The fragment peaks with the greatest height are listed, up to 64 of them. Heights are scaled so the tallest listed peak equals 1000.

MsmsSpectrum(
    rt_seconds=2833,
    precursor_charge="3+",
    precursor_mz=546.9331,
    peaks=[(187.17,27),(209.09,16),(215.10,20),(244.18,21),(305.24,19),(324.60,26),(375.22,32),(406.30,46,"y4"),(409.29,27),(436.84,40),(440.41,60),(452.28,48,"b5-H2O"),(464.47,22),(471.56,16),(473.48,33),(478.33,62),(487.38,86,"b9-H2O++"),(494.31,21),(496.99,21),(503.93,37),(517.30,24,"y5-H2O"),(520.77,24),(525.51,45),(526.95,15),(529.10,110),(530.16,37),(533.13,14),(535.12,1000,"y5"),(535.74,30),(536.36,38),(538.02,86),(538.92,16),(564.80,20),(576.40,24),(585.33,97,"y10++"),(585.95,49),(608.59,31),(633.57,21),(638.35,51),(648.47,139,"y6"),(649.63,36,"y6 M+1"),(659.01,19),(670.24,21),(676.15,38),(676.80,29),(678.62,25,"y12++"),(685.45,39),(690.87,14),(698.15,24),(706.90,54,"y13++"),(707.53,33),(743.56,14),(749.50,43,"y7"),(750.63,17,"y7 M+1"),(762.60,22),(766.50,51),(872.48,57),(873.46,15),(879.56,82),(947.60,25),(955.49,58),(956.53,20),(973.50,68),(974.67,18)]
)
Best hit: EPGGEYKETIETGTK (very strong, 99%)
Chemical formula: C70H111N17O28 | Theoretical neutral mass: 1637.7784 Da | Matched intensity: 48% | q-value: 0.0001 | From protein: Dihydroorotase (pyrC, P65905) | Residues: 63-77 | Taxon: Staphylococcus aureus | Precursor neutral mass: 1637.777 Da

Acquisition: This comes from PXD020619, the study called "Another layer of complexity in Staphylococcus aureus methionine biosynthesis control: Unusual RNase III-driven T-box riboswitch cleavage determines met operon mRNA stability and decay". The sample was taken from Staphylococcus aureus subsp. aureus str. Newman. Proteins were proteolysed with trypsin. Precursor fragmentation: CID. Fragment masses are of low resolution, good to about 0.5 m/z.